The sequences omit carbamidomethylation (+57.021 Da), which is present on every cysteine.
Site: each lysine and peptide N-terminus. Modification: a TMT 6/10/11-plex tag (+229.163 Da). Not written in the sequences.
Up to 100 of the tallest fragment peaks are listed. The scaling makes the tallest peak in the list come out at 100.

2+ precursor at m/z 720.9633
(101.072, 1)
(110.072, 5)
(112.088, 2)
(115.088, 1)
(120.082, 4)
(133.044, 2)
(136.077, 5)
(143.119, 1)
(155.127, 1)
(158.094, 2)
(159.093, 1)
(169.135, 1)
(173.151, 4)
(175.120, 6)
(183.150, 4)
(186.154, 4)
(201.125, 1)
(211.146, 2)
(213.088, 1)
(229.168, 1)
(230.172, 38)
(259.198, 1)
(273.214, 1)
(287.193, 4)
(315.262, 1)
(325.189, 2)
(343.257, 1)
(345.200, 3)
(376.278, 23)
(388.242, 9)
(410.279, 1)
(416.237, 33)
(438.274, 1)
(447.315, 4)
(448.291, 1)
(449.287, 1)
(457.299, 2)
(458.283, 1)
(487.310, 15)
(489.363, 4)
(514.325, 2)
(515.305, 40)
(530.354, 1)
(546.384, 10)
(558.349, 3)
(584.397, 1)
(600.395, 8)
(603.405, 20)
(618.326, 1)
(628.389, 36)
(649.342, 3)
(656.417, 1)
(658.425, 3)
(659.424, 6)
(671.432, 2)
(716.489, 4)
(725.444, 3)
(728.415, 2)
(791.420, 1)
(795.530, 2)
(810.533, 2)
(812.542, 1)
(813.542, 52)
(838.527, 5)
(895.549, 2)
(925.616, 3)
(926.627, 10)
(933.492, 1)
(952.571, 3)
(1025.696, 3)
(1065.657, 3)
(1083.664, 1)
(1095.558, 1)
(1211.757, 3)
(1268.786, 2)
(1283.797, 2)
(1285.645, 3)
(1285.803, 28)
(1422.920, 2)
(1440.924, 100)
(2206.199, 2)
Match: GEVLPIGGLK
Confidence: 99%
Modified residues: only the fixed ones; Explained intensity: 76%; Backbone bonds with an ion: 9 of 9; From protein: Lon protease (lon, Q0KBK2); Position in protein: 714-723; Neutral mass: 1439.912 Da
Identified fragments: y1 at 376.278 | y2 at 489.363 | y3 at 546.384 | y4 at 603.405 | y5 at 716.489 | y6 at 813.542 | y7 at 926.627 | y8 at 1025.696 | b1 at 287.193 | b2 at 416.237 | b3 at 515.305 | b4 at 628.389 | b5 at 725.444 | b6 at 838.527 | b7 at 895.549 | b8 at 952.571 | b9 at 1065.657 | a1 at 259.198 | a2 at 388.242 | a3 at 487.310 | a4 at 600.395 | a6 at 810.533 | prec at 1440.924 | internal-LP-CO at 183.150 | internal-LP at 211.146 | internal-PIGG at 325.189 | internal-PIGGL at 438.274 | cleaved tag at 230.172

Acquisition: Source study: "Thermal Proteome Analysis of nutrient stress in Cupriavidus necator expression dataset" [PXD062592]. The sample under study is from Cupriavidus necator H16. Cleaved with trypsin. Measurements were performed with Q Exactive as the instrument. Peaks come from MaxQuant's processed lists, in which most multiply charged fragments are given as 1+.